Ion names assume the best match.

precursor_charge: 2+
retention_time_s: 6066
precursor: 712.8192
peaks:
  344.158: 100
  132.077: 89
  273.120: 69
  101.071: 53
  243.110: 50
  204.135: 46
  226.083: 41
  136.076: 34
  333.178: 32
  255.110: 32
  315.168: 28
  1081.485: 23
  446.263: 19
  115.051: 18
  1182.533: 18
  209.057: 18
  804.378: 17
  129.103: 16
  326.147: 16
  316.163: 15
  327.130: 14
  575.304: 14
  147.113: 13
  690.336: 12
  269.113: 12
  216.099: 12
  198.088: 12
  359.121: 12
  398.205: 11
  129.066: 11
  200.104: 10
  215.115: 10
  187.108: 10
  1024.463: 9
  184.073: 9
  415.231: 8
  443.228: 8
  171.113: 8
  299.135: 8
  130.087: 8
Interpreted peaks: 147.113 (y1 +K), 204.135 (y2 +G), 333.178 (y3 +E), 446.263 (y4 +I), 575.304 (y5 +E), 690.336 (y6 +D), 804.378 (y7 +N), 1024.463 (y9 +GY), 1081.485 (y10 +G), 1182.533 (y11 +T), 243.110 (b2 +NQ), 344.158 (b3 +T), 129.103 (y1-H2O), 130.087 (y1-NH3), 187.108 (y2-NH3), 315.168 (y3-H2O), 226.083 (b2-NH3), 326.147 (b3-H2O), 327.130 (b3-NH3), 215.115 (a2), 316.163 (a3), 115.051 (int(GG)), 198.088 (int(TGG-H2O)), 216.099 (int(TGG)), 359.121 (int(NDE)), 101.071 (imm Q), 136.076 (imm Y)
Assignment: NQTGGYNDEIEGK, probability 0.99
Modifications: none
Formula: C58H89N17O25
Theoretical neutral mass: 1423.6216 Da
Cleavages seen: 10 of 12
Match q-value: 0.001
Termini: one end was not made by the enzyme
Order taken from the database: N1-Q2, G5-Y6

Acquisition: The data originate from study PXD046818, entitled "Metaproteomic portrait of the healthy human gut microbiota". Sample conditions: organism: human gut metagenome; material: feces; clinical group: healthy. The peptides result from digestion with trypsin. Recorded with HCD fragmentation (instrument: orbitrap).